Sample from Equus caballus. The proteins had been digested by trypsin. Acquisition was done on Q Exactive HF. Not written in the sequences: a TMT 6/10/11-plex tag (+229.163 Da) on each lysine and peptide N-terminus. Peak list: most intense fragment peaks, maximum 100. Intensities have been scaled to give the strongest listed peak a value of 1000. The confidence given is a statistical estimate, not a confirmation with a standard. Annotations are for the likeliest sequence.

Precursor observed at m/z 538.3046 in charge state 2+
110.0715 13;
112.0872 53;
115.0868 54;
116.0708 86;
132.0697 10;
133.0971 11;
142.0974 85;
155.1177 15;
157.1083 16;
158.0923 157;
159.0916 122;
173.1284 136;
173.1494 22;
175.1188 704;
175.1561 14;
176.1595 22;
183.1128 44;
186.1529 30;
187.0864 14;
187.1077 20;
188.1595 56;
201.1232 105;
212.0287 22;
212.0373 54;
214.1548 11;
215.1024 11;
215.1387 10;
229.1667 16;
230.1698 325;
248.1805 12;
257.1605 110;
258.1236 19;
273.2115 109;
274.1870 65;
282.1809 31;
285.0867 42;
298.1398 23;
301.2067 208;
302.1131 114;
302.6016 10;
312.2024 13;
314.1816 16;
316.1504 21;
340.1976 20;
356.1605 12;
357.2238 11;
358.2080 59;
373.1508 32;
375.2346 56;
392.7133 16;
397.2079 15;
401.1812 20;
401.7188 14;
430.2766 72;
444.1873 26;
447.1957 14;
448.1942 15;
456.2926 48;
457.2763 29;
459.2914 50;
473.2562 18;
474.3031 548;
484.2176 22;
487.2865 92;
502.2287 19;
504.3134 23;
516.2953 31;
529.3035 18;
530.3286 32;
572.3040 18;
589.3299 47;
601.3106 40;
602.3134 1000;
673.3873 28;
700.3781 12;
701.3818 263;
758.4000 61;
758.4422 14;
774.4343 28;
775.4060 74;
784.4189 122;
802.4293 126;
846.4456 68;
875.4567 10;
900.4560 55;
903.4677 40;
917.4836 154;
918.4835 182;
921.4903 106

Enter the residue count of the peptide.
7 residues in total.

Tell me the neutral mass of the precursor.
Computed: 1074.595 Da. Method: (m/z − 1.00728) × 2.

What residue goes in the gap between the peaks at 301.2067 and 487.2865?
The match is tryptophan (W): gap 186.0798, residue mass 186.0793.

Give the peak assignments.
y1 +R = 175.1188; y2 +V = 274.1870; y3 +T = 375.2346; y4 +V = 474.3031; y5 +D = 589.3299; y6 +W = 775.4060; b1 +A = 301.2067; b2 +W = 487.2865; b3 +D = 602.3134; b4 +V = 701.3818; b5 +T = 802.4293; y1-18 = 157.1083; y1-17 = 158.0923; y2-17 = 257.1605; y3-18 = 357.2238; y3-17 = 358.2080; y4-18 = 456.2926; y4-17 = 457.2763; y5-17 = 572.3040; b5-18 = 784.4189; a1 = 273.2115; a2 = 459.2914; a4 = 673.3873; a5 = 774.4343; p-18^2 = 529.3035; internal-VT-28 = 173.1284; internal-VT-18 = 183.1128; internal-DV-28 = 187.1077; internal-VT = 201.1232; internal-DV = 215.1024; internal-DVT-18 = 298.1398; internal-WD = 302.1131; internal-DVT = 316.1504; internal-WDV = 401.1812; internal-WDVT = 502.2287; imm R-17 = 112.0872; imm W = 159.0916; tag ion = 230.1698

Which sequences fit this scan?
{"AWDVTVR": 0.99}

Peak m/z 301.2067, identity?
What appears at m/z 301.2067 is b1, namely the first residue (A), charge 1+.

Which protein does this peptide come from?
Alpha-1,4 glucan phosphorylase (PYGM, B9A9U9), residues 365 to 371.

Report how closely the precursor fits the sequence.
The calculated m/z equals 538.3085; accordingly, the error equals -7.3 ppm.